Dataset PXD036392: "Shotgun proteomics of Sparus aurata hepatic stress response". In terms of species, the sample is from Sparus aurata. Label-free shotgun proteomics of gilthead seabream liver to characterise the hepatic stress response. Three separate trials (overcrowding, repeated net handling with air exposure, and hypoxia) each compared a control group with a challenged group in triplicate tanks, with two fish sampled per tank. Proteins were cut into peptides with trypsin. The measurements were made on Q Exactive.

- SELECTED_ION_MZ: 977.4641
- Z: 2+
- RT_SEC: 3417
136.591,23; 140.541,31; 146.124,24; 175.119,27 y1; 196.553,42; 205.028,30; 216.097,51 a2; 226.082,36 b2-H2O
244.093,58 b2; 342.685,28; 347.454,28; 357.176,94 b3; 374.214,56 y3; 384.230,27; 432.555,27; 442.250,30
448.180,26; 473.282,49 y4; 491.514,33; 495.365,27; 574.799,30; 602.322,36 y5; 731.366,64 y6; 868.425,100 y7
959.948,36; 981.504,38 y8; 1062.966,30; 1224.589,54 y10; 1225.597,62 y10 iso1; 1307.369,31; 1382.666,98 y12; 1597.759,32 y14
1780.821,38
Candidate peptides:
* NELSQSAENLHEEVAQR, probability 0.99
Monoisotopic mass: 1952.9188 Da
Intensity explained: 61%
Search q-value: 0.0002
Organism: Sparus aurata
Neutral mass: 1952.914 Da
Stretches of unproven order: N1-E2, S4-Q5, S6-A7, E8-N9, A15-Q16